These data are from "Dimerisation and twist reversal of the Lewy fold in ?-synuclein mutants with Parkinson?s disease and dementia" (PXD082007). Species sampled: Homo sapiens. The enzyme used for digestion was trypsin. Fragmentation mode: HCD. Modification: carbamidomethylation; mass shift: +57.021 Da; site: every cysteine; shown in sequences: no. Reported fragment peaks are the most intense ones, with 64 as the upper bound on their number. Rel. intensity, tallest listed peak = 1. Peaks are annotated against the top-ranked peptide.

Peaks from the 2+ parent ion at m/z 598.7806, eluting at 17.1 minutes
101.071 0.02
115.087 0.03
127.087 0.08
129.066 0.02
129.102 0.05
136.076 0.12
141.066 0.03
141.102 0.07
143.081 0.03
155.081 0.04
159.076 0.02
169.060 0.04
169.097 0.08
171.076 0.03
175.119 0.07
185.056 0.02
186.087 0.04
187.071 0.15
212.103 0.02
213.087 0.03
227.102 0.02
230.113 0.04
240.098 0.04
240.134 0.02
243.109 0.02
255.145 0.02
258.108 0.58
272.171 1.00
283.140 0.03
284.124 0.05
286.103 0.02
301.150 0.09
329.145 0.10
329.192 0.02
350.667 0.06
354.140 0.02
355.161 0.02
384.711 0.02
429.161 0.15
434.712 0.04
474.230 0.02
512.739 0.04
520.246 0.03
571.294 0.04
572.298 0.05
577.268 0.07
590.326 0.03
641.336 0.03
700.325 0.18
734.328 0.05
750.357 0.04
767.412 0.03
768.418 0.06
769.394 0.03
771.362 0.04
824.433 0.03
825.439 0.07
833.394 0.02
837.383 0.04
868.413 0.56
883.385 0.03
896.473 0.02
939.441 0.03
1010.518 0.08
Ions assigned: 175.119 y1, 272.171 y2, 474.230 y4, 700.325 y6, 350.667 y6^2, 771.362 y7, 868.413 y8, 434.712 y8^2, 187.071 b2, 258.108 b3, 329.145 b4, 255.145 y2-NH3, 169.060 b2-H2O, 240.098 b3-H2O, 159.076 a2, 230.113 a3, 301.150 a4, 115.087 AA-CO internal, 141.102 AP-CO internal, 143.081 AA internal, 169.097 AP internal, 213.087 DP internal, 227.102 PE internal, 240.134 AAP internal, 355.161 DAAP internal, 429.161 PESD internal
Likeliest peptide: ADAAPAPESDPR (almost certain)
Mods: none; Error: -0.2 ppm; Bond coverage: 8 of 11; Protein match: Diacylglycerol kinase theta (DGKQ, P52824); Location: 931-942; Species: Homo sapiens; Measured neutral mass: 1195.547 Da